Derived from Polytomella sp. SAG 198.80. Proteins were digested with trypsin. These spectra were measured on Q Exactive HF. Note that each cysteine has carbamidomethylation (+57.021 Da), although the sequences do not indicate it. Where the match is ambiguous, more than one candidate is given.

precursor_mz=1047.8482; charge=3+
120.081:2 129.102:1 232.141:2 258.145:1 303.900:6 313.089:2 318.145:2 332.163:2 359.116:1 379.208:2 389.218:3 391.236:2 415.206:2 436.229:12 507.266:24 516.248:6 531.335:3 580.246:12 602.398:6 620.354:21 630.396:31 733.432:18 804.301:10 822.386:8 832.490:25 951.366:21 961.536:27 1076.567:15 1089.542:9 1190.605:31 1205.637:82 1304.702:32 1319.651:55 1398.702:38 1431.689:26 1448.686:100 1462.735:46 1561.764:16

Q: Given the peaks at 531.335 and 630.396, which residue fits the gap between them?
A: Peak-to-peak difference 99.061; matches valine (V), residue mass 99.068.

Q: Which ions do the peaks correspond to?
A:
  232.141 y_2 +GR
  379.208 y_3 +F
  436.229 y_4 +G
  507.266 y_5 +A
  620.354 y_6 +I
  733.432 y_7 +L
  832.490 y_8 +V
  961.536 y_9 +E
  1076.567 y_10 +D
  1190.605 y_11 +N
  1448.686 y_13 +EE
  1561.764 y_14 +I
  531.335 b_5
  630.396 b_6 +V
  1319.651 b_12
  1431.689 y_13-NH3
  602.398 a_6
  359.116 int END
  389.218 int AAFV
  120.081 F immonium

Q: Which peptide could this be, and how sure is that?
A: {"KIAAFVPM(+15.99)DGCLNFIEENDEVLIAGFGR": 0.99}

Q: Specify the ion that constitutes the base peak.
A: m/z 1448.686 is assigned as y_13, that is, the last 13 residues (EENDEVLIAGFGR), charge 1+.

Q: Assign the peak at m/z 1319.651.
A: The m/z 1319.651 peak is b_12, meaning the first 12 residues (KIAAFVPMDGCL), charge 1+.